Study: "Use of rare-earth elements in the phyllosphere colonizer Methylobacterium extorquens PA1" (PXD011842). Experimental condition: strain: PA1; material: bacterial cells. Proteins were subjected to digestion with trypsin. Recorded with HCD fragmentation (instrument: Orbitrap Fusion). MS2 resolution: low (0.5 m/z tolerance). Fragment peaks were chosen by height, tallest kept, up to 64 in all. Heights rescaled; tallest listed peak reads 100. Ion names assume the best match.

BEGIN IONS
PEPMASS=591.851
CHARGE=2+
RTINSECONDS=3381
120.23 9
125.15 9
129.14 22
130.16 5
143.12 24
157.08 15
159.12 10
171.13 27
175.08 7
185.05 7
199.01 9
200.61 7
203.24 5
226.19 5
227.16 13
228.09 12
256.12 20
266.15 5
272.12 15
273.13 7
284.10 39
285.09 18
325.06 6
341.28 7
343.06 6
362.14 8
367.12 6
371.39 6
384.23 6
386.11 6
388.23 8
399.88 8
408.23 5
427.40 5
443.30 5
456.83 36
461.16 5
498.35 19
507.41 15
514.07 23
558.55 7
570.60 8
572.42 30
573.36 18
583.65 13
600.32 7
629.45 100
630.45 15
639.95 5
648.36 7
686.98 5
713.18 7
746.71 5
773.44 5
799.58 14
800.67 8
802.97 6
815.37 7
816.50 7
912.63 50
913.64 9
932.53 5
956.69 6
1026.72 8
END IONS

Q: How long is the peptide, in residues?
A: Number of residues: 11.

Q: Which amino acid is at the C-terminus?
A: R = arginine.

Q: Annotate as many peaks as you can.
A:
ion	m/z
y1 +R	175.08
y5	572.42
y7 +NI	799.58
y10 +AGV	1026.72
y10 2+	514.07
b1 +(+43.01)-I	157.08
b4 +AGV	384.23
b5 +N	498.35
a1	129.14
y7 M+1	800.67

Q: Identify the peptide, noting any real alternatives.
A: {"(+43.01)-IAGVNIPTAKR": 0.85}

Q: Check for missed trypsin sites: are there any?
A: Yes, 1; the enzyme did not cut after K10.